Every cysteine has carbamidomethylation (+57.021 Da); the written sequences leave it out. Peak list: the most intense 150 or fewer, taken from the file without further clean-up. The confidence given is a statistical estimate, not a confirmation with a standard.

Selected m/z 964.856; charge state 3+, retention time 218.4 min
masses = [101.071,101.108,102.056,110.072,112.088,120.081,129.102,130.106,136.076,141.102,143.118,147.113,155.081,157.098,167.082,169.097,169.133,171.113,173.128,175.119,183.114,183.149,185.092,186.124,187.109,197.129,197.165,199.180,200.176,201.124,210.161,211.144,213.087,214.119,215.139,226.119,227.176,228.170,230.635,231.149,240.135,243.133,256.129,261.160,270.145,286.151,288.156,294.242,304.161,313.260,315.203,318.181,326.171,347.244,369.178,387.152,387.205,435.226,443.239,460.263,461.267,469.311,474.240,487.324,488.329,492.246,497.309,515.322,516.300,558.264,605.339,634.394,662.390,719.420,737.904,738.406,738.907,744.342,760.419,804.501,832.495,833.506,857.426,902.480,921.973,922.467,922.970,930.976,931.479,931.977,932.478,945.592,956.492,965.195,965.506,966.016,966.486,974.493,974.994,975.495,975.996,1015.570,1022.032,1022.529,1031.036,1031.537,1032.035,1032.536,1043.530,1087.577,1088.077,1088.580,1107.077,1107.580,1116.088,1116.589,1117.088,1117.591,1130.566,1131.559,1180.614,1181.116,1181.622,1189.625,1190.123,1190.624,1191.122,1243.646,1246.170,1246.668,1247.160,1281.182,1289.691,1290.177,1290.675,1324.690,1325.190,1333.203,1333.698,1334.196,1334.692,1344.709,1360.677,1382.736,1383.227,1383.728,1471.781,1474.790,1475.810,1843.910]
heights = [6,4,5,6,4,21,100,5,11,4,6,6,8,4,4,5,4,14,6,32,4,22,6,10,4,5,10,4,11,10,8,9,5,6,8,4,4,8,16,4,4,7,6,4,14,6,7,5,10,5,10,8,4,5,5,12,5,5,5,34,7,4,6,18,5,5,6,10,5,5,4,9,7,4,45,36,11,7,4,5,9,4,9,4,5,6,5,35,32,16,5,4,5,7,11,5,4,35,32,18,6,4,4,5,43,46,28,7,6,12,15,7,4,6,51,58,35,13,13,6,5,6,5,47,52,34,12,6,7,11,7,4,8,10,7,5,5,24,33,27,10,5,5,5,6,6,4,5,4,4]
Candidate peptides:
* KVSSLFGILSPSSDLTLSSVLWDRER (0.99)
Formula: C129H210N34O41; Calculated mass: 2891.5393 Da; Share of listed intensity explained: 79%; Cleavages seen: 14 of 25; Protein: Nuclear pore complex protein Nup133 (NUP133, Q8WUM0); Protein positions: 258-283; Observed mass: 2891.546 Da
Peak assignments: 175.119 y1; 304.161 y2; 460.263 y3; 230.635 y3^2; 1474.790 y12; 737.904 y12^2; 930.976 y16^2; 974.493 y17^2; 1031.036 y18^2; 1087.577 y19^2; 1116.088 y20^2; 1189.625 y21^2; 1246.170 y22^2; 1289.691 y23^2; 1333.203 y24^2; 1382.736 y25^2; 228.170 b2; 315.203 b3; 515.322 b5; 662.390 b6; 832.495 b8; 286.151 y2-H2O; 443.239 y3-NH3; 558.264 y4-NH3; 744.342 y5-NH3; 857.426 y6-NH3; 956.492 y7-NH3; 1043.530 y8-NH3; 1130.566 y9-NH3; 1243.646 y10-NH3; 1843.910 y16-NH3; 921.973 y16-H2O^2; 922.467 y16-NH3^2; 1022.032 y18-H2O^2; 1107.077 y20-H2O^2; 1180.614 y21-H2O^2; 1281.182 y23-NH3^2; 1324.690 y24-NH3^2; 210.161 b2-H2O; 211.144 b2-NH3; 497.309 b5-H2O; 101.108 a1; 200.176 a2; 487.324 a5; 634.394 a6; 804.501 a8; 143.118 internal-GI-CO; 157.098 internal-SP-CO; 167.082 internal-SP-H2O; 169.097 internal-VS-H2O; 171.113 internal-GI; 173.128 internal-SL-CO; 183.114 internal-SL-H2O; 185.092 internal-SP; 187.109 internal-VS; 197.129 internal-LT-H2O; 199.180 internal-IL-CO; 201.124 internal-SL; 215.139 internal-LT; 227.176 internal-IL; 261.160 internal-LF; 270.145 internal-SSL-H2O; 288.156 internal-SSL; 318.181 internal-LFG; 387.152 internal-PSSD; 435.226 internal-SSLF; 102.056 immonium E; 112.088 immonium R-NH3; 120.081 immonium F; 461.267 y3 isotope; 488.329 a5 isotope; 738.406 y12^2 isotope; 738.907 y12^2 2nd isotope; 922.970 y16-NH3^2 isotope; 931.479 y16^2 isotope; 931.977 y16^2 2nd isotope; 932.478 y16^2 3rd isotope; 974.994 y17^2 isotope; 975.495 y17^2 2nd isotope; 975.996 y17^2 3rd isotope; 1022.529 y18-H2O^2 isotope; 1031.537 y18^2 isotope; 1032.035 y18^2 2nd isotope; 1032.536 y18^2 3rd isotope; 1088.077 y19^2 isotope; 1088.580 y19^2 2nd isotope; 1107.580 y20-H2O^2 isotope; 1116.589 y20^2 isotope; 1117.088 y20^2 2nd isotope; 1117.591 y20^2 3rd isotope; 1181.116 y21-H2O^2 isotope; 1181.622 y21-H2O^2 2nd isotope; 1190.123 y21^2 isotope; 1190.624 y21^2 2nd isotope; 1191.122 y21^2 3rd isotope; 1246.668 y22^2 isotope; 1247.160 y22^2 2nd isotope; 1325.190 y24-NH3^2 isotope; 1333.698 y24^2 isotope; 1334.196 y24^2 2nd isotope; 1334.692 y24^2 3rd isotope; 1383.227 y25^2 isotope; 1383.728 y25^2 2nd isotope

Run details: The analysed material came from Homo sapiens. Sample details: material: peripheral blood mononuclear cells; treatment: inflammatory stimulation; extract: nuclear proteins; method: Q Exactive LC-MS/MS. Proteins were cut into peptides with trypsin. The fragmentation method was HCD.